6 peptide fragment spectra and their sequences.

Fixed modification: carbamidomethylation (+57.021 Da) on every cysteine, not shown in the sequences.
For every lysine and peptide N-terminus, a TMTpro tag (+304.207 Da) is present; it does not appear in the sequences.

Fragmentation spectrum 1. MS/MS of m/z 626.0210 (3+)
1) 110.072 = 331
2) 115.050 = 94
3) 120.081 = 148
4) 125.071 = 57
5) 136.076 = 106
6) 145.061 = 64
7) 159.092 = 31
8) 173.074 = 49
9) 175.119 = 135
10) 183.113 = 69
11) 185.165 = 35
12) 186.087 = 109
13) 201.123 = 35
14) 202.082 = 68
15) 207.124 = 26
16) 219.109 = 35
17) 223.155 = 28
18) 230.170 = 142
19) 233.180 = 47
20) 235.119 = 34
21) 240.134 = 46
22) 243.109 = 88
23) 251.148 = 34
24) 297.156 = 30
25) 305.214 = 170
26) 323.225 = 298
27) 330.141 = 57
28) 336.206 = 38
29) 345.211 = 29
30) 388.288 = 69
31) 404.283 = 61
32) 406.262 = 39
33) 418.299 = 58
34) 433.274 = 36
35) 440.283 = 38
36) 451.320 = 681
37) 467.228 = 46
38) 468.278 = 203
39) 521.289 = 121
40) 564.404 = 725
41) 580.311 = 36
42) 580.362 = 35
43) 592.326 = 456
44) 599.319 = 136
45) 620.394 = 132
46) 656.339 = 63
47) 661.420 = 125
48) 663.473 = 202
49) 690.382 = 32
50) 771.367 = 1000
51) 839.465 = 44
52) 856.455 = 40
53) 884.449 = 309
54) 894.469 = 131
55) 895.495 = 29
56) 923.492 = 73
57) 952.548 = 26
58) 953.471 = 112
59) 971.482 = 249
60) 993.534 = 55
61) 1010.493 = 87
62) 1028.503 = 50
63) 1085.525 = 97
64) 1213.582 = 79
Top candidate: YMGDLSGGQVLK, 99%
Mass error: -0.5 ppm
Matched intensity: 61%
Cleavages seen: 11 of 11
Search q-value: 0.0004
Organism: Python bivittatus
Explained peaks: 771.367 b4; 564.404 y2; 451.320 y1; 884.449 b5; 971.482 b6; 468.278 b1; 663.473 y3; 305.214 intact tag; 599.319 b2; 953.471 b6-H2O; 186.087 internal GQ; 136.076 imm(Y); 1085.525 b8; 115.050 internal GG; 243.109 internal GGQ; 1010.493 b7-H2O; 1213.582 b9; 183.113 internal LS-H2O; 202.082 internal SGG; 145.061 internal SG; 656.339 b3; 330.141 internal SGGQ; 1028.503 b7; 856.455 a5; 440.283 a1; 201.123 internal LS

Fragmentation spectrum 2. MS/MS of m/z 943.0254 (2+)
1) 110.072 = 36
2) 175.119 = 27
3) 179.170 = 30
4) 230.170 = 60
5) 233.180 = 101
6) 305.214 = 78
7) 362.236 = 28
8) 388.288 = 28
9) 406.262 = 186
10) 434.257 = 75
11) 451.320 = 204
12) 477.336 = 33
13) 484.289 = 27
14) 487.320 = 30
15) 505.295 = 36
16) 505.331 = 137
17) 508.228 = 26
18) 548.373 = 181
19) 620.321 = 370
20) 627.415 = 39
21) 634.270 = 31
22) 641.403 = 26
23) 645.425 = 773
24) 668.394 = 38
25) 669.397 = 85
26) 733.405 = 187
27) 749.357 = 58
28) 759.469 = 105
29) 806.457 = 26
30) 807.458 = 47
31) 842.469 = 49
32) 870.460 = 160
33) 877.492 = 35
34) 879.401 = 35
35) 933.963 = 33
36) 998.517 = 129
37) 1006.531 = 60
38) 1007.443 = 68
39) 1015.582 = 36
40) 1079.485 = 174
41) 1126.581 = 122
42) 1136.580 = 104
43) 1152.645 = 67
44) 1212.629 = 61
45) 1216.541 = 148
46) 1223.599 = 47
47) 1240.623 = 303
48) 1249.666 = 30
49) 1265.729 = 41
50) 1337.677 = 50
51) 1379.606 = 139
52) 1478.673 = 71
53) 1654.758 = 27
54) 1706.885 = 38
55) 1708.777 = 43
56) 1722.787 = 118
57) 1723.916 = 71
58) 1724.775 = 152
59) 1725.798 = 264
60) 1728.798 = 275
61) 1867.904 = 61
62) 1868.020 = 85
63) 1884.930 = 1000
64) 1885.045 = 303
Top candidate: EADIHQQNPPK, 99%
Mass error: +0.6 ppm
Matched intensity: 49%
Cleavages seen: 10 of 10
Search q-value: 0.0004
Organism: Python bivittatus
Explained peaks: 645.425 y3; 620.321 b3; 1240.623 b8; 1885.045 p; 451.320 y1; 733.405 b4; 406.262 a1; 548.373 y2; 870.460 b5; 998.517 b6; 1126.581 b7; 759.469 y4; 305.214 intact tag; 434.257 b1; 1152.645 y7; 1212.629 a8; 1337.677 b9; 842.469 a5; 1223.599 b8-NH3; 1265.729 y8; 627.415 y3-H2O; 1015.582 y6; 110.072 imm(H); 505.295 b2; 508.228 internal HQQN

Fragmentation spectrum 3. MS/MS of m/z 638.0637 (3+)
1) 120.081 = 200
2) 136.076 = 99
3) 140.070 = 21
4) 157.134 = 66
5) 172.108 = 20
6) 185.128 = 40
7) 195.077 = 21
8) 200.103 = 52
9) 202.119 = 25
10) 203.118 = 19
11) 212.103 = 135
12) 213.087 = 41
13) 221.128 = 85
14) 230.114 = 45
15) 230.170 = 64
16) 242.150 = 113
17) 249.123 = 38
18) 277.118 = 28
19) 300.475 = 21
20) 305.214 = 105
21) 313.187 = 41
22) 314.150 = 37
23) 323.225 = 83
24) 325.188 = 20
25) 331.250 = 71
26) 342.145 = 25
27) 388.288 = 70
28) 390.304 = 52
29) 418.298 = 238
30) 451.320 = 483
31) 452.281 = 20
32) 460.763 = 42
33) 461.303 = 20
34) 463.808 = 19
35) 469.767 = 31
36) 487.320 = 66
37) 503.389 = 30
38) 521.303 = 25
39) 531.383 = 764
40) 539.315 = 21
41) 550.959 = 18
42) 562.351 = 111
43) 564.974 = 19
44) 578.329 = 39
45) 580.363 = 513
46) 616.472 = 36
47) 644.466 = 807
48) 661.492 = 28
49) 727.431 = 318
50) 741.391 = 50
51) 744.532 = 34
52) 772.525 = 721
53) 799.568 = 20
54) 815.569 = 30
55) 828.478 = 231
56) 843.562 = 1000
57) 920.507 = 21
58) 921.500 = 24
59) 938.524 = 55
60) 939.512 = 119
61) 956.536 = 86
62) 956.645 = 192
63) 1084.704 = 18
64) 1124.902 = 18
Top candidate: LLLQAIQTFEK, 99%
Mass error: +0.1 ppm
Matched intensity: 87%
Cleavages seen: 10 of 10
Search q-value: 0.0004
Organism: Python bivittatus
Explained peaks: 843.562 b5; 644.466 b3; 531.383 b2; 772.525 b4; 580.363 y2; 451.320 y1; 727.431 y3; 418.298 b1; 828.478 y4; 120.081 imm(F); 956.645 b6; 212.103 internal QT-H2O; 939.512 y5-NH3; 242.150 internal LQ; 562.351 y2-H2O; 305.214 intact tag; 956.536 y5; 221.128 internal TF-CO; 157.134 internal AI-CO; 938.524 y5-H2O; 390.304 a1; 200.103 internal QA; 230.114 internal QT; 313.187 internal LQA; 185.128 internal AI; 249.123 internal TF; 616.472 a3; 744.532 a4; 469.767 y5-H2O++; 503.389 a2; 815.569 a5; 277.118 internal FE; 202.119 internal QT-CO; 172.108 internal QA-CO; 1084.704 b7

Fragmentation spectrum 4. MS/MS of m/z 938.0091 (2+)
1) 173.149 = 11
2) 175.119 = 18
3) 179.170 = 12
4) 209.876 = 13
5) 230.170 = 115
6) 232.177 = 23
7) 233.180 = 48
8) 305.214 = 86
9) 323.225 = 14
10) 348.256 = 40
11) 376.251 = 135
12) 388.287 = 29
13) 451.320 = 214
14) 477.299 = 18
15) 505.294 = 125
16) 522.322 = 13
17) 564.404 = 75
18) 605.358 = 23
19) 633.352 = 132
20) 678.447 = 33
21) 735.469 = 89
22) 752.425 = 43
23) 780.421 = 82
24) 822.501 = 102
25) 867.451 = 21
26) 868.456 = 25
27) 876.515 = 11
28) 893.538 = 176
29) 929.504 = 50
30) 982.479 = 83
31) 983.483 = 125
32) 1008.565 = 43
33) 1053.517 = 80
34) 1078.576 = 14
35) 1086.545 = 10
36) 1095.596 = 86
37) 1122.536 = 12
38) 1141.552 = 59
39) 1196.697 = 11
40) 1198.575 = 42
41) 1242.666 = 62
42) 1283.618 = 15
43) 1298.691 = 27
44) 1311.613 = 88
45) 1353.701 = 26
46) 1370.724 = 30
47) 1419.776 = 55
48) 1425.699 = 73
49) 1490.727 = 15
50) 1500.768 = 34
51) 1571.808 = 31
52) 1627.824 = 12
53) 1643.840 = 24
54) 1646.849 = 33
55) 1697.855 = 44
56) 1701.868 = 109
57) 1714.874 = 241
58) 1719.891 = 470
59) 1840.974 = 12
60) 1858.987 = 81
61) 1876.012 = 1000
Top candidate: AEQFSDASGNLK, 99%
Mass error: +0.3 ppm
Matched intensity: 41%
Cleavages seen: 11 of 11
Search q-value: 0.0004
Organism: Python bivittatus
Explained peaks: 451.320 y1; 893.538 y6; 376.251 b1; 633.352 b3; 505.294 b2; 822.501 y5; 735.469 y4; 1311.613 b10; 1095.596 y8; 305.214 intact tag; 982.479 b6; 780.421 b4; 1053.517 b7; 564.404 y2; 1242.666 y9; 929.504 p-NH3++; 752.425 a4; 1008.565 y7; 348.256 a1; 678.447 y3; 1370.724 y10; 1353.701 y10-NH3; 605.358 a3; 867.451 b5; 477.299 a2; 1283.618 a10; 1078.576 y8-NH3; 1122.536 b8-H2O; 876.515 y6-NH3

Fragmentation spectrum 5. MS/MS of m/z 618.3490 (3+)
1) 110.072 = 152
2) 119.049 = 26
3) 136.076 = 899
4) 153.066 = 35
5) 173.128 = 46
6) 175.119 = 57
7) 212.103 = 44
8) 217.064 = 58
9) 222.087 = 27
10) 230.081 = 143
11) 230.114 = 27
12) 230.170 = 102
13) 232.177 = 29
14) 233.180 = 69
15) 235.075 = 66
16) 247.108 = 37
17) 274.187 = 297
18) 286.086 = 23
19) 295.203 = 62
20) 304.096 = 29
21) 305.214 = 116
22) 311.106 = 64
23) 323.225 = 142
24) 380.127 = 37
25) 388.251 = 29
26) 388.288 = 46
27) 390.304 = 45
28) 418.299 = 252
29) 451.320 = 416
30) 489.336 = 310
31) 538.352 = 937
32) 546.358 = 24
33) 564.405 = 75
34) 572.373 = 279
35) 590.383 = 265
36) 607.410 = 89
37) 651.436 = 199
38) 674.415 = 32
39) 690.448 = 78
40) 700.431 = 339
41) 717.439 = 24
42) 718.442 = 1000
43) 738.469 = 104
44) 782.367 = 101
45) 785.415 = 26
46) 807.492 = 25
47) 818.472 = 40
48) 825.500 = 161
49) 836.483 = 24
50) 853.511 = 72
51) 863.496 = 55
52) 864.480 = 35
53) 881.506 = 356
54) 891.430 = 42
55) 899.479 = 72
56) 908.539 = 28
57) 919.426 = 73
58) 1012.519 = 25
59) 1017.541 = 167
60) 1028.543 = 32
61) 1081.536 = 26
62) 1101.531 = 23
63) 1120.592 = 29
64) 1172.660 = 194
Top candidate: LATQYM[+15.9949]SSISK, 99%
Mass error: -0.5 ppm
Matched intensity: 72%
Cleavages seen: 10 of 10
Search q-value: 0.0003
Organism: Python bivittatus
Explained peaks: 718.442 b4; 538.352 y2; 136.076 imm(Y); 451.320 y1; 881.506 b5; 700.431 b4-H2O; 489.336 b2; 572.373 b3-H2O; 590.383 b3; 418.299 b1; 651.436 y3; 825.500 y5; 305.214 intact tag; 738.469 y4; 690.448 a4; 853.511 a5; 235.075 internal M[+15.9949]S; 311.106 internal YM[+15.9949]; 217.064 internal M[+15.9949]S-H2O; 863.496 b5-H2O; 390.304 a1; 212.103 internal TQ-H2O; 864.480 b5-NH3; 1028.543 b6; 908.539 y6-CH4SO; 230.114 internal TQ; 807.492 y5-H2O

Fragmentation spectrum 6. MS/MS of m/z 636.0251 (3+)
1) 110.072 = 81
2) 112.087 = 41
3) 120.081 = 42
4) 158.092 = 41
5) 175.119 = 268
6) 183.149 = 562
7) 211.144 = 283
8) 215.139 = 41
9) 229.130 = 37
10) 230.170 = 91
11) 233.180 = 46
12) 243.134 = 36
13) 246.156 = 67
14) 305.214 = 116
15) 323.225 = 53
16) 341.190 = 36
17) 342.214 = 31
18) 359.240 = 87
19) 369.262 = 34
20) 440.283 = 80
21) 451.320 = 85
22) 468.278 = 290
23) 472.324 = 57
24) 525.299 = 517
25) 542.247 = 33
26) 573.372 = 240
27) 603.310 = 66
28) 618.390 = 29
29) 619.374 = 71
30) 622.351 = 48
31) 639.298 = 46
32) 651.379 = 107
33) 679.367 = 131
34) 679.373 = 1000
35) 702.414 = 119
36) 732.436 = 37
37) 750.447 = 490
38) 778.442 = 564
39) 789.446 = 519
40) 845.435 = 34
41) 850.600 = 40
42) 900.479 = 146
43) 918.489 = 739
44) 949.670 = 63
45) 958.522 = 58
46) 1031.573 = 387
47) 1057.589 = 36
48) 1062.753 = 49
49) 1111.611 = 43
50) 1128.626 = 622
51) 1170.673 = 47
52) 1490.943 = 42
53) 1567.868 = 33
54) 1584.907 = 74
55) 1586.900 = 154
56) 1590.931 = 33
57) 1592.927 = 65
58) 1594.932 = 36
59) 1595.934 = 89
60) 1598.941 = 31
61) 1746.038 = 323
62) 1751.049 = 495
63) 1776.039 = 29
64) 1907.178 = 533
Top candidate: YGPGVPLESETIIAR, 99%
Mass error: +0.1 ppm
Matched intensity: 70%
Cleavages seen: 14 of 14
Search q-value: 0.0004
Organism: Python bivittatus
Explained peaks: 679.373 b4; 918.489 y8; 1128.626 y10; 778.442 b5; 183.149 internal PL-CO; 789.446 y7; 525.299 b2; 750.447 a5; 1031.573 y9; 468.278 b1; 211.144 internal PL; 175.119 y1; 573.372 y5; 900.479 y8-H2O; 702.414 y6; 305.214 intact tag; 651.379 a4; 359.240 y3; 440.283 a1; 246.156 y2; 472.324 y4; 622.351 b3; 112.087 imm(R-NH3); 215.139 internal TI; 158.092 y1-NH3; 229.130 y2-NH3; 243.134 internal LE; 342.214 y3-NH3

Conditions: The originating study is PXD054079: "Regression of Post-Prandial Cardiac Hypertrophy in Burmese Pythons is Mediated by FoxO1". Material from Python bivittatus was analysed. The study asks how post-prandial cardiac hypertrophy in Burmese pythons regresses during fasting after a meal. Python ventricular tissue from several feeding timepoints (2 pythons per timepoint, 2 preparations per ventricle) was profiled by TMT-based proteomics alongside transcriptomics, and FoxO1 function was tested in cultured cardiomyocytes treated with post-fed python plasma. Digest: trypsin. Acquired on Q Exactive HF-X. Where isotope peaks gave a fragment's charge, it was converted to its singly charged m/z.